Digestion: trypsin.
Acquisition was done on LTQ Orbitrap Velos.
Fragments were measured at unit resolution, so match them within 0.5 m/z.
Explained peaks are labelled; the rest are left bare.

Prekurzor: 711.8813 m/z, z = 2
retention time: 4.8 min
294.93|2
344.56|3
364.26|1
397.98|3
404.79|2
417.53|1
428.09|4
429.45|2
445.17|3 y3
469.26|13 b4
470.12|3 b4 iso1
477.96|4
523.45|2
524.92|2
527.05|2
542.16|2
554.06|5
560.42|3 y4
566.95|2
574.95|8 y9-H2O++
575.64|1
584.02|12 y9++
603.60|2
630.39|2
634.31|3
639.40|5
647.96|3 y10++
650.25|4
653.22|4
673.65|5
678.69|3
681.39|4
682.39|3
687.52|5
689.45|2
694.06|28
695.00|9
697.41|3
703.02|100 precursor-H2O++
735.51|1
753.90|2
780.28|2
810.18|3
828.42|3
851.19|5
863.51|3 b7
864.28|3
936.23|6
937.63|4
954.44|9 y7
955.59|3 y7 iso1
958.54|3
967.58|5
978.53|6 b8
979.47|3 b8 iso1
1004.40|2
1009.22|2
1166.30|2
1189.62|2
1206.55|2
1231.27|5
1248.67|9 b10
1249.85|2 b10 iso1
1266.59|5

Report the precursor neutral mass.
The neutral mass is 1421.748 Da, from (m/z − 1.00728) × 2.

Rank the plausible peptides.
KKPDKHEDNRR (98%)

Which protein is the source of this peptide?
LIM domain only protein 7 (LMO7, Q8WWI1), residues 331 to 341.

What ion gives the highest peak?
Identity of m/z 703.02: precursor-H2O++ - the whole peptide after loss of water.

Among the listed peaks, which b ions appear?
b4, b7, b8 and b10.

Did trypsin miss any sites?
Yes: after K1, K5 and R10 (3 in all).